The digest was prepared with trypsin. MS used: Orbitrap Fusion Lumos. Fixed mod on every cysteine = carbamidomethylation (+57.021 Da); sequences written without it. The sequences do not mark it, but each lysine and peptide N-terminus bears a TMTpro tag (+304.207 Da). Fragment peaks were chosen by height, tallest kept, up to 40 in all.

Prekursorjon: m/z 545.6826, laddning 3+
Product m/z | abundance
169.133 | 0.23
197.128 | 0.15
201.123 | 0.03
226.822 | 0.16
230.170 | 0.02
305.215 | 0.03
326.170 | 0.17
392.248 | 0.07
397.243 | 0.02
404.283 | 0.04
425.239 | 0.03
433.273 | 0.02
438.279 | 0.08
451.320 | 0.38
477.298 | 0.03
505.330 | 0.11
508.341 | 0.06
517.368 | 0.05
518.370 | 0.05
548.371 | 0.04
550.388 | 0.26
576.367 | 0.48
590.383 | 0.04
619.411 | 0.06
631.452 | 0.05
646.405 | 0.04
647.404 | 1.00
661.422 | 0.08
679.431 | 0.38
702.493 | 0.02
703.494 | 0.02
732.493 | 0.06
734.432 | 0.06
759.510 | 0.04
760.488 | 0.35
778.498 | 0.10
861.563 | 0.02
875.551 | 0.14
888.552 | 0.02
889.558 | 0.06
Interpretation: SLAAIPVEVK
Match confidence: high, 99%
Calculated monoisotopic mass: 1634.0264 Da
Matched intensity: 83%
Bonds covered: 9 of 9
Neutral mass: 1634.026 Da
Peak assignments: internal PV-CO = 169.13; internal PV = 197.13; intact tag = 305.22; internal PVE = 326.17; b1+ = 392.25; internal PVEV = 425.24; y5++ = 438.28; y1+ = 451.32; b2+ = 505.33; a3+ = 548.37; y2+ = 550.39; b3+ = 576.37; a4+ = 619.41; b4+ = 647.40; y3-H2O+ = 661.42; y3+ = 679.43; a5+ = 732.49; b5+ = 760.49; y4+ = 778.50; y5+ = 875.55